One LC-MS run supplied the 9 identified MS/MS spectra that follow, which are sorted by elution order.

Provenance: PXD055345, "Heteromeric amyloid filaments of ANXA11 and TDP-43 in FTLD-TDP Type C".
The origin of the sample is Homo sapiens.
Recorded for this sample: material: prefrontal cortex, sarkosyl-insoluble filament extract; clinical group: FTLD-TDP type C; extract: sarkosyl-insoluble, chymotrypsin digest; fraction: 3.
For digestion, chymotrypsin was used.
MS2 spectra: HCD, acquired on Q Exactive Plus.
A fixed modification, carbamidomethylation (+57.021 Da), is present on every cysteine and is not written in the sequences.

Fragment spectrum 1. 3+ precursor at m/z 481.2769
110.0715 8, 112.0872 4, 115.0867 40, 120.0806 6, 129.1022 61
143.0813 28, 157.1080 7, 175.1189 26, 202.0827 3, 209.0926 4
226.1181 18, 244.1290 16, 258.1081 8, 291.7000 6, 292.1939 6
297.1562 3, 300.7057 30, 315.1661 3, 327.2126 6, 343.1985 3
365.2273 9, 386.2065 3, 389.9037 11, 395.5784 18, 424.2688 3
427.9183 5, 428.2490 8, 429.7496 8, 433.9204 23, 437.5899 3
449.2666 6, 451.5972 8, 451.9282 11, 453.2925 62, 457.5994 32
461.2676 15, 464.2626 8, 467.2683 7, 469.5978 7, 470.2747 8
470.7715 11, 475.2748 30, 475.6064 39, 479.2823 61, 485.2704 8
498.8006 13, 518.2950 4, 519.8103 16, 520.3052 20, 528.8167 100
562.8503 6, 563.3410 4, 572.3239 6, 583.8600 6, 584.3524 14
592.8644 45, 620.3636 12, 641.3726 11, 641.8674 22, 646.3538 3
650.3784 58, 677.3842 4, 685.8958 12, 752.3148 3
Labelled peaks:
y1 +R	175.1189
y4²⁺ +IRR	300.7057
y5²⁺ +E	365.2273
y6²⁺ +E	429.7496
y7²⁺ +V	479.2823
y8²⁺ +V	528.8167
y9²⁺ +K	592.8644
y9³⁺	395.5784
y10²⁺ +D	650.3784
y10³⁺	433.9204
y11²⁺ +A	685.8958
y11³⁺	457.5994
b2 +AA	143.0813
b3 +D	258.1081
b4 +K	386.2065
b5 +V	485.2704
y1-H2O	157.1080
y4-NH3²⁺	292.1939
y7-H2O²⁺	470.2747
y7-NH3²⁺	470.7715
y8-H2O²⁺	519.8103
y8-NH3²⁺	520.3052
y9-H2O²⁺	583.8600
y9-NH3²⁺	584.3524
y10-H2O²⁺	641.3726
y10-NH3²⁺	641.8674
y11-NH3²⁺	677.3842
a2	115.0867
parent-H2O³⁺	475.2748
parent-NH3³⁺	475.6064
DK internal	244.1290
ADK internal	315.1661
DKV internal	343.1985
imm. R-NH3	112.0872
Proposed peptides:
1. AADKVVEEIRRR (90%)
Mass error: -5.0 ppm; Backbone bonds with an ion: 9 of 11; Source protein: Peroxisomal multifunctional enzyme type 2 (HSD17B4, P51659); Protein positions: 54-65; Order taken from the database: I9-R11

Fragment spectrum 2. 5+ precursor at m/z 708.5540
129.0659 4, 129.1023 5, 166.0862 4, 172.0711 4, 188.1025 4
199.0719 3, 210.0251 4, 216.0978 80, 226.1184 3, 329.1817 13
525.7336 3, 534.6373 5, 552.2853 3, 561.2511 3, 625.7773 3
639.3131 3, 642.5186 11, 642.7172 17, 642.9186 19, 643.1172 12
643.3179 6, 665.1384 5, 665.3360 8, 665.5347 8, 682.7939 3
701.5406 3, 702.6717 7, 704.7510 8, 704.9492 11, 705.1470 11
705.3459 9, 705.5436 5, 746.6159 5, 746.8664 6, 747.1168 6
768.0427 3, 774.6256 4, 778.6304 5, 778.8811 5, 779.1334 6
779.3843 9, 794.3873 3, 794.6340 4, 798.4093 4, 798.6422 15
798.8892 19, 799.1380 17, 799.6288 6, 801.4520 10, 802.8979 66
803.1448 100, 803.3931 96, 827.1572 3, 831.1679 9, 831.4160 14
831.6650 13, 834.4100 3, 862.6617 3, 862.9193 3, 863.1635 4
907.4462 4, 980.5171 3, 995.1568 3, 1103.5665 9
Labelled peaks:
y1 +F	166.0862
y7	779.3843
y8 +Q	907.4462
y10 +PV	1103.5665
y10²⁺	552.2853
y15²⁺	801.4520
y15³⁺	534.6373
y27³⁺	995.1568
y29⁵⁺ +PQ	642.5186
y30⁵⁺ +L	665.1384
b2 +TN	216.0978
b3 +L	329.1817
b2-NH3	199.0719
a2	188.1025
parent-NH3⁵⁺	704.7510
y29⁵⁺+i	642.7172
y29⁵⁺+2i	642.9186
y29⁵⁺+3i	643.1172
y30⁵⁺+i	665.3360
y30⁵⁺+2i	665.5347
parent-NH3⁵⁺+i	704.9492
parent-NH3⁵⁺+2i	705.1470
parent-NH3⁵⁺+3i	705.3459
Proposed peptides:
1. TNLPQGSREHEEAENNEGGKKKPVQAPRMGTF picked at isotope +2 (85%)
Backbone bonds with an ion: 8 of 31; Source protein: Solute carrier family 12 member 5 (SLC12A5, Q9H2X9); Protein positions: 92-123; Order taken from the database: T1-N2, P4-Q5, G6-E17, G18-K22, P23-V24, A26-T31

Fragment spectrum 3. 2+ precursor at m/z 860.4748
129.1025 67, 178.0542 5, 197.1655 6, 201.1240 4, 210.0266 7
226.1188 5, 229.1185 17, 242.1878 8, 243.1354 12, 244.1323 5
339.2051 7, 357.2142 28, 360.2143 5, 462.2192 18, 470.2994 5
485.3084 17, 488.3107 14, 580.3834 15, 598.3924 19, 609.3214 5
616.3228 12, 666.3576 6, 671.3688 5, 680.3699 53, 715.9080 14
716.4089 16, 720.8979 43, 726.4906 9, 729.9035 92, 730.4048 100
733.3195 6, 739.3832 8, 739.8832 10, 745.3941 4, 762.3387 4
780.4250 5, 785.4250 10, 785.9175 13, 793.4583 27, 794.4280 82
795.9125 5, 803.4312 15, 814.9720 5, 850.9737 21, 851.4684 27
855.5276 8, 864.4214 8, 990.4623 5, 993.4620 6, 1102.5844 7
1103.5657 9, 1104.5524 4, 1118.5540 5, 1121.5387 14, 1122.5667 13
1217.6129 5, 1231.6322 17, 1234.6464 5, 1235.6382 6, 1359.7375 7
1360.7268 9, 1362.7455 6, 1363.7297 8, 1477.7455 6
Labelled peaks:
y3 +VEL	360.2143
y4 +K	488.3107
y7 +CSE	864.4214
y8 +E	993.4620
y9 +K	1121.5387
y10 +I	1234.6464
y11 +K	1362.7455
y12 +D	1477.7455
y12²⁺	739.3832
y13²⁺ +L	795.9125
b2 +KL	242.1878
b3 +D	357.2142
b4 +K	485.3084
b5 +I	598.3924
b6 +K	726.4906
b7 +E	855.5276
b9 +CS	1102.5844
b10 +E	1231.6322
b10²⁺	616.3228
b11 +K	1359.7375
b11²⁺	680.3699
b12²⁺ +V	729.9035
b13²⁺ +E	794.4280
y2-H2O	243.1354
y4-H2O	470.2994
y10-NH3	1217.6129
b3-H2O	339.2051
b5-H2O	580.3834
b11-H2O²⁺	671.3688
b12-H2O²⁺	720.8979
b13-H2O²⁺	785.4250
b13-NH3²⁺	785.9175
parent-H2O²⁺	850.9737
parent-NH3²⁺	851.4684
LD-CO internal	201.1240
LD internal	229.1185
b12²⁺+i	730.4048
y12²⁺+i	739.8832
Proposed peptides:
1. KLDKIKECSEKVEL picked at isotope +1 (99%)
Backbone bonds with an ion: 12 of 13; Source protein: Cytoskeleton-associated protein 5 (CKAP5, Q14008); Protein positions: 486-499; Order taken from the database: C8-S9

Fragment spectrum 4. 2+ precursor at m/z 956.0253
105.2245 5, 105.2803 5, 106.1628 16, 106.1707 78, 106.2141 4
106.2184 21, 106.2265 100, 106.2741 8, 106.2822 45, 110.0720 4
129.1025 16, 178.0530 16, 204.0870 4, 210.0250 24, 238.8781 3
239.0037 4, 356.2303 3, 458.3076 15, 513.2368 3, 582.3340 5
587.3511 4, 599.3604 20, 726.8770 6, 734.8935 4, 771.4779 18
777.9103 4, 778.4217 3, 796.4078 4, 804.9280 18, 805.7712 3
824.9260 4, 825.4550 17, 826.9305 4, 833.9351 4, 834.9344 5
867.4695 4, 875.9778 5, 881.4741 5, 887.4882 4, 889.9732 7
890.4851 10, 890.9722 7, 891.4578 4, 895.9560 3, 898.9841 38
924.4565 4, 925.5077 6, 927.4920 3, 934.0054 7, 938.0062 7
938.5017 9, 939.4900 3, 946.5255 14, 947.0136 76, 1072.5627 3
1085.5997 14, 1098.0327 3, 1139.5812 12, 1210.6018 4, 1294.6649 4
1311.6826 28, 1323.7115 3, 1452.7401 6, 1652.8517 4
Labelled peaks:
y4	458.3076
y5 +E	587.3511
y7 +AL	771.4779
y10 +ANE	1085.5997
y12 +PE	1311.6826
y14²⁺ +SR	777.9103
y15²⁺ +N	834.9344
y16²⁺ +K	898.9841
b3 +IKN	356.2303
b5 +SR	599.3604
b7 +PE	825.4550
b10 +ANE	1139.5812
b11 +A	1210.6018
b12 +L	1323.7115
b13 +E	1452.7401
b13²⁺	726.8770
b14²⁺ +R	804.9280
b16²⁺ +GL	889.9732
y12-NH3	1294.6649
y16-NH3²⁺	890.4851
b5-NH3	582.3340
b14-NH3²⁺	796.4078
b15-NH3²⁺	824.9260
b16-NH3²⁺	881.4741
parent-H2O²⁺	946.5255
parent-NH3²⁺	947.0136
Proposed peptides:
1. IKNSRPEANEALERGLL picked at isotope +1 (99%)
Backbone bonds with an ion: 11 of 16; Source protein: Chloride intracellular channel protein 4 (CLIC4, Q9Y696); Protein positions: 129-145; Order taken from the database: S4-R5, P6-E7, A8-E10, G15-L16

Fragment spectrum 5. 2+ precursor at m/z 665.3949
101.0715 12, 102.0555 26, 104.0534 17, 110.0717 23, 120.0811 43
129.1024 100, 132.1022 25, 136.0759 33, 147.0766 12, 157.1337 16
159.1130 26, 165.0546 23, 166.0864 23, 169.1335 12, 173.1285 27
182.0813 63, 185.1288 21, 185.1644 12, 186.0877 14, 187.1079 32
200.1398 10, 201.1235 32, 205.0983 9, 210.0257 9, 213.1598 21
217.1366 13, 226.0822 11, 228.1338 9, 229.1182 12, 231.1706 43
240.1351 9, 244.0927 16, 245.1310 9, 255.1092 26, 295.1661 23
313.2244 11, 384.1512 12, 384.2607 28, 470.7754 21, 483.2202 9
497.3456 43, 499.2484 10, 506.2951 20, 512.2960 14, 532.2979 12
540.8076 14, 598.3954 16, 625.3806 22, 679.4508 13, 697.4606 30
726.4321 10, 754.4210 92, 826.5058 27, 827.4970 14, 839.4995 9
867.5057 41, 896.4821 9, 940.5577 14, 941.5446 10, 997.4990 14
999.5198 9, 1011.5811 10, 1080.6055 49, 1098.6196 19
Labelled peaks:
y1 +L	132.1022
y2 +V	231.1706
b2 +LA	185.1288
b3 +K	313.2244
b4 +A	384.2607
b5 +I	497.3456
b6 +T	598.3954
b7 +V	697.4606
b8 +E	826.5058
b9 +N	940.5577
b9²⁺	470.7754
b10 +A	1011.5811
b10²⁺	506.2951
b11 +S	1098.6196
y2-H2O	213.1598
b7-H2O	679.4508
b11-H2O	1080.6055
b11-H2O²⁺	540.8076
a2	157.1337
imm. E	102.0555
Proposed peptides:
1. LAKAITVENASVL picked at isotope +1 (99%)
Backbone bonds with an ion: 11 of 12; Source protein: Phosphatidylinositol-3,5-bisphosphate 3-phosphatase MTMR6 (MTMR6, Q9Y217); Protein positions: 321-333; Order taken from the database: L1-A2

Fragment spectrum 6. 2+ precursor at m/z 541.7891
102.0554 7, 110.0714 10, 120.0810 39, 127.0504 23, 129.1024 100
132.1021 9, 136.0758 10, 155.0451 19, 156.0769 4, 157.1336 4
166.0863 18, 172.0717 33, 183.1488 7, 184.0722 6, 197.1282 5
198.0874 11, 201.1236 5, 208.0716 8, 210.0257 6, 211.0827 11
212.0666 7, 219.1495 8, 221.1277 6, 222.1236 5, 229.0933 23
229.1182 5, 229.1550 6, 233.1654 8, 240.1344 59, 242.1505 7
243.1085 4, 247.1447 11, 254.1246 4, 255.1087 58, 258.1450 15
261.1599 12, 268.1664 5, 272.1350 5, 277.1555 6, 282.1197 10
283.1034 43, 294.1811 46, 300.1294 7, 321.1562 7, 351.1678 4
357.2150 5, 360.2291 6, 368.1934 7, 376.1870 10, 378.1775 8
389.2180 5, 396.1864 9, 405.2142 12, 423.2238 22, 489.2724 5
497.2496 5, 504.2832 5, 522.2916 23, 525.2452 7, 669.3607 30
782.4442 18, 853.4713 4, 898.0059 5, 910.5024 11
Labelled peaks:
y1 +F	166.0863
y2 +K	294.1811
y3 +E	423.2238
y4 +V	522.2916
y5 +F	669.3607
y6 +L	782.4442
y8 +GA	910.5024
b2 +GN	172.0717
b3 +G	229.0933
b4 +A	300.1294
y2-NH3	277.1555
y3-H2O	405.2142
y4-H2O	504.2832
b2-NH3	155.0451
b3-H2O	211.0827
b3-NH3	212.0666
b4-H2O	282.1197
b4-NH3	283.1034
b5-NH3	396.1864
a4	272.1350
VE-CO internal	201.1236
FV-CO internal	219.1495
VE internal	229.1182
LF-CO internal	233.1654
EK-H2O internal	240.1344
GAL internal	242.1505
NGA internal	243.1085
FV internal	247.1447
EK internal	258.1450
LF internal	261.1599
VEK internal	357.2150
LFV internal	360.2291
FVE internal	376.1870
GALF internal	389.2180
LFVE internal	489.2724
imm. E	102.0554
imm. F	120.0810
Proposed peptides:
1. GNGALFVEKF picked at isotope +1 (99%)
Backbone bonds with an ion: 8 of 9; Source protein: Pyruvate carboxylase, mitochondrial (PC, P11498); Protein positions: 229-238; Order taken from the database: G1-N2

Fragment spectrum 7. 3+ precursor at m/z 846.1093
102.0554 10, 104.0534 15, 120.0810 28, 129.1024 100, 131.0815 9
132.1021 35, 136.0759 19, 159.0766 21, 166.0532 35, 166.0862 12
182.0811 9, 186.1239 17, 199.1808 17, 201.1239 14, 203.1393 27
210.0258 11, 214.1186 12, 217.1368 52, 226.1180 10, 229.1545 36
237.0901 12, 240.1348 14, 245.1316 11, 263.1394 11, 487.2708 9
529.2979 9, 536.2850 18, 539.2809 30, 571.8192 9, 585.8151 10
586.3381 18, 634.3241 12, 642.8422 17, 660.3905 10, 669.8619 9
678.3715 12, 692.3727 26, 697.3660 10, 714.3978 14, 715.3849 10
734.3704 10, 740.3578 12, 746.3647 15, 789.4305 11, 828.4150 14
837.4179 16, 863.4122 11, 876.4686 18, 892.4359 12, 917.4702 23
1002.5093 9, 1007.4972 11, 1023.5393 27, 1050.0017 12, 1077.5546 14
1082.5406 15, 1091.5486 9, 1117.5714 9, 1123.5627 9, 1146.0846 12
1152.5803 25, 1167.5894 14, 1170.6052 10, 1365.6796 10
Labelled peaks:
y1 +L	132.1021
y2 +A	203.1393
y6	660.3905
y7 +E	789.4305
y8 +S	876.4686
y9 +F	1023.5393
y10 +E	1152.5803
y12 +NV	1365.6796
y20²⁺	1146.0846
b2 +MI	245.1316
b4 +KN	487.2708
b5 +V	586.3381
b6 +Q	714.3978
b9²⁺ +KND	536.2850
b10²⁺ +V	585.8151
b11²⁺ +N	642.8422
b12²⁺ +V	692.3727
b17²⁺	1002.5093
b19²⁺ +EL	1123.5627
b6-NH3	697.3660
b11-NH3²⁺	634.3241
a2	217.1368
imm. E	102.0554
imm. M	104.0534
imm. F	120.0810
Proposed peptides:
1. MIKNVQKNDVNVEFSEKELSAL picked at isotope +1 (99%)
Backbone bonds with an ion: 16 of 21; Source protein: Protein SGT1 homolog (SUGT1, Q9Y2Z0); Protein positions: 188-209; Order taken from the database: M1-I2, K3-N4, K7-D9, E18-L19

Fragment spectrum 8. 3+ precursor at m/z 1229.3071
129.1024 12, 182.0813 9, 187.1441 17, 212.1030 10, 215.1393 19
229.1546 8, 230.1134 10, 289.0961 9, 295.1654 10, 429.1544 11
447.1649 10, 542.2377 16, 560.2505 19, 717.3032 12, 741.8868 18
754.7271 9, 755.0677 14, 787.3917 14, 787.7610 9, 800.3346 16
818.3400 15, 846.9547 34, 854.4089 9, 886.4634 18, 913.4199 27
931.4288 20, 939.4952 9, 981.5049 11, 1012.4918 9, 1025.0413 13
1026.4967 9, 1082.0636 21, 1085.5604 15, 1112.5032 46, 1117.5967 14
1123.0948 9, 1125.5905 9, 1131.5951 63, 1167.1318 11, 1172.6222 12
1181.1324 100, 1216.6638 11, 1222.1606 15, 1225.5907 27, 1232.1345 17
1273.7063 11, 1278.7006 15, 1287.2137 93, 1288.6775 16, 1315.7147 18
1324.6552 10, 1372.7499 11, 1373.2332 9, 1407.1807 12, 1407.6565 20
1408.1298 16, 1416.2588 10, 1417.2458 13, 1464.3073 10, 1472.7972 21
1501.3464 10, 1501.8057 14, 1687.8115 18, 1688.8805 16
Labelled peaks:
y1 +Y	182.0813
y2 +L	295.1654
y7	854.4089
y11	1112.5032
y12 +I	1225.5907
y13 +V	1324.6552
b8	787.3917
b9 +V	886.4634
b11 +AQ	1085.5604
b15²⁺	741.8868
b17²⁺ +PL	846.9547
b21²⁺	1025.0413
b22²⁺ +N	1082.0636
b23²⁺ +V	1131.5951
b24²⁺ +V	1181.1324
b26²⁺ +VI	1287.2137
b27²⁺ +G	1315.7147
b29²⁺ +GG	1372.7499
b30²⁺ +S	1416.2588
b31²⁺ +L	1472.7972
b10-H2O	939.4952
b24-NH3²⁺	1172.6222
b25-NH3²⁺	1222.1606
b26-NH3²⁺	1278.7006
TL-CO internal	187.1441
QT-H2O internal	212.1030
TL internal	215.1393
QT internal	230.1134
CQ internal	289.0961
GCQT internal	447.1649
Proposed peptides:
1. KEGQGTSVVAQGPSRPLPSTANVVVIGGGSLGCQTLY picked at isotope +1 (90%)
Backbone bonds with an ion: 17 of 36; Source protein: Sarcosine dehydrogenase, mitochondrial (SARDH, Q9UL12); Protein positions: 47-83; Order taken from the database: K1-V8, A10-Q11, G12-R15, P16-L17, P18-A21, G32-T35

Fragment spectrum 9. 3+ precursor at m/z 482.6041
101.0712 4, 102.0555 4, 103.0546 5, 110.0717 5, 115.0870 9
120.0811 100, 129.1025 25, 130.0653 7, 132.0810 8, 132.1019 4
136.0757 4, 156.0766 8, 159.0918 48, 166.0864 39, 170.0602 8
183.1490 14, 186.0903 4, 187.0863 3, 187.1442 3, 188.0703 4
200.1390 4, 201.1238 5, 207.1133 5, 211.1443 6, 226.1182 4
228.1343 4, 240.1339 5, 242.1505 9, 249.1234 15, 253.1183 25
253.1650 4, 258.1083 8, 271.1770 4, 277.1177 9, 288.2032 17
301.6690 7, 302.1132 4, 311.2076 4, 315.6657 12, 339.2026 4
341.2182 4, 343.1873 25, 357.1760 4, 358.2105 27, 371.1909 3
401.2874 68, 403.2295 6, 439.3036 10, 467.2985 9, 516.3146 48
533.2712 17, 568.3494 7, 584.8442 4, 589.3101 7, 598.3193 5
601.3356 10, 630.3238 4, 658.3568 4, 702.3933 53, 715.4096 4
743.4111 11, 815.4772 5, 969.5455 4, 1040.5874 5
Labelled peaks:
y1 +L	132.1019
y2 +R	288.2032
y3 +L	401.2874
y4 +D	516.3146
y5 +W	702.3933
y6 +I	815.4772
y8 +GP	969.5455
y9 +A	1040.5874
y10²⁺ +K	584.8442
b2 +FE	277.1177
b5 +KAG	533.2712
b6 +P	630.3238
b6²⁺	315.6657
b7 +I	743.4111
y2-NH3	271.1770
y5-NH3²⁺	343.1873
a2	249.1234
a7	715.4096
PI-CO internal	183.1490
KA internal	200.1390
PI internal	211.1443
AGP internal	226.1182
WD internal	302.1132
AGPI internal	339.2026
imm. E	102.0555
imm. F	120.0811
imm. W	159.0918
Proposed peptides:
1. FEKAGPIWDLRL picked at isotope +1 (99%)
Backbone bonds with an ion: 10 of 11; Order taken from the database: F1-E2